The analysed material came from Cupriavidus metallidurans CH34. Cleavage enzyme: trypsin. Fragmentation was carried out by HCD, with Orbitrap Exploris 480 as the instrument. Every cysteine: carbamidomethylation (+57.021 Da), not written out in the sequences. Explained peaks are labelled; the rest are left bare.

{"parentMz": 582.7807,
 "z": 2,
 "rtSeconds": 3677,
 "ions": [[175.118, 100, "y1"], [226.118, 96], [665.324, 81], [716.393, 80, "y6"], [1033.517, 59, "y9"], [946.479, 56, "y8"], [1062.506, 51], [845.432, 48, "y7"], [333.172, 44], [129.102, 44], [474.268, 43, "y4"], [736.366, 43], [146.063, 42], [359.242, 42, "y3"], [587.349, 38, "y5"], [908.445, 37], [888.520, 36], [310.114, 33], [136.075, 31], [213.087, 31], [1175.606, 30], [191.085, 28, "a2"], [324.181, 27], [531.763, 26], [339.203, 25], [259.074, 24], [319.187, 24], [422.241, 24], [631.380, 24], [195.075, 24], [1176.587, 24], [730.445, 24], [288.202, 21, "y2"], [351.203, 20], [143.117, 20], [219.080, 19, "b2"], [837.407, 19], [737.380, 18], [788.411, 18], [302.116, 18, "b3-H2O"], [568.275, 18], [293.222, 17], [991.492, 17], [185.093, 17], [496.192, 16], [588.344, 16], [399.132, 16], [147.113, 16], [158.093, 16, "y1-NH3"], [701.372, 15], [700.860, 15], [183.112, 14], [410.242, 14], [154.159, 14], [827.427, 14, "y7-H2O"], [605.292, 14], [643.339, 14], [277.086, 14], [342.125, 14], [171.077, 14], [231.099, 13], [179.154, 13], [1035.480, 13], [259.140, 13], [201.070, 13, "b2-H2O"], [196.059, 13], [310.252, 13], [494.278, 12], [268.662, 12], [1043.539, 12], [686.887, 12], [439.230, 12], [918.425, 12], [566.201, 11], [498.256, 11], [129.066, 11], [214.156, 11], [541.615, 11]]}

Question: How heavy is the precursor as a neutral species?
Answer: Evaluating 2 × (m/z − 1.00728) gives 1163.547 Da.

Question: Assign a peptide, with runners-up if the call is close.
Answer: MSTEELDALR - 99%

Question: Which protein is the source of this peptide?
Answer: Glutamate--tRNA ligase (gltX, Q1LLF7), residues 102 to 111.